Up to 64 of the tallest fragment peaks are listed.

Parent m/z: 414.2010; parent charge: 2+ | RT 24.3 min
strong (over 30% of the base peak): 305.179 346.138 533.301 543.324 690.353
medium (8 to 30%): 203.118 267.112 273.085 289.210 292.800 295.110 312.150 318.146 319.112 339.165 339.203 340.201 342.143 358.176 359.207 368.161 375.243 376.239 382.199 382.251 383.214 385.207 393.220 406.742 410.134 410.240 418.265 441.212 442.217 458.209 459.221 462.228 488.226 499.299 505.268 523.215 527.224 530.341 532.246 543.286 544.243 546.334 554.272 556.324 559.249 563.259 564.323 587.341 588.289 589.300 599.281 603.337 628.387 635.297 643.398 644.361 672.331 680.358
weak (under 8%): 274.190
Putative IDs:
  M[Oxidation]FDLTGK | 95%
Share of listed intensity explained: 28%
From protein: 3-oxoacyl-[acyl-carrier-protein] reductase (CCNA_01747, A0A0H3C8Q3)
Residues the ladder does not order: T5-K7
Fragment annotation: a2 267.112, b2 295.110, y3 305.179, b3-CH4SO 346.138, p-CH4SO 2+ 382.199, b3 410.134, y4 418.265, b4-CH4SO 459.221, b4 523.215, y5 533.301, y6 680.358

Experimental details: The sample under study is from Caulobacter vibrioides NA1000. Sample conditions: strain: NA1000; medium: PYE. Protein cleavage by trypsin. Data were collected on timsTOF Pro.